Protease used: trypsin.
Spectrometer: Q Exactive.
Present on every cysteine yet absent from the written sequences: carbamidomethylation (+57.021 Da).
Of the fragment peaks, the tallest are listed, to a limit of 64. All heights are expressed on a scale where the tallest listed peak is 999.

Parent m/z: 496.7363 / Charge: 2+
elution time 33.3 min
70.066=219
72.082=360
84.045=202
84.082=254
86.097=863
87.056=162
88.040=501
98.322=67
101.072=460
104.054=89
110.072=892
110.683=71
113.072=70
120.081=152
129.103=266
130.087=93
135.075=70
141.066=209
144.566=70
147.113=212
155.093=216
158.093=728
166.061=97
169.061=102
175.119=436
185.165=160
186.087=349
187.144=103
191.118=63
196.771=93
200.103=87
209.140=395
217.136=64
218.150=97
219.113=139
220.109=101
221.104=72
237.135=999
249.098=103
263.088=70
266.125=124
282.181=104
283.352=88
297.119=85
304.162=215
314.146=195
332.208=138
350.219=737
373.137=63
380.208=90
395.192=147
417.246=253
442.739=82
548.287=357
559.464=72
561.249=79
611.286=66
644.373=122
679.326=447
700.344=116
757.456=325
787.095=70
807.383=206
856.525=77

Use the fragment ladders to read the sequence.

Converting the precursor at m/z 496.7363 (2+) to neutral mass gives 991.458 Da.

y series | from C-terminus | start H2O + H+ (19.018):
y1 175.119: +156.101 = R
y2 304.162: +129.043 = E
y3 417.246: +113.084 = L/I
y4 548.287: +131.041 = M
y5 679.326: +131.039 = M
y6 807.383: +128.057 = Q
From the final y ion to the whole peptide (MH+): 185.08 = a mass that would fit A + N, or G + Q

Reading the b ions from the N-terminus, with a proton (1.007) as the start:
b2 186.087: +185.080 = a mass that would fit A + N, or G + Q
b3 314.146: +128.059 = Q

Putting the steps together: {185.080}QMMLER. This is not a full sequence. L stands for leucine or isoleucine, which have the same mass.

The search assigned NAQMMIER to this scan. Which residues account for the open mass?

- NA: calculated 185.080, observed 185.080
Whole peptide: calculated 991.458 Da, measured 991.458.

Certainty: very high, 99%
Fragment matches:
  84.045 Imm-E-18
  86.097 Imm-L/I
  87.056 a1
  101.072 Imm-Q
  104.054 Imm-M
  158.093 a2
  169.061 b2-17
  175.119 y1
  186.087 b2
  297.119 b3-17
  304.162 y2
  314.146 b3
  395.192 y6-18(2+)
  417.246 y3
  548.287 y4
  679.326 y5
  807.383 y6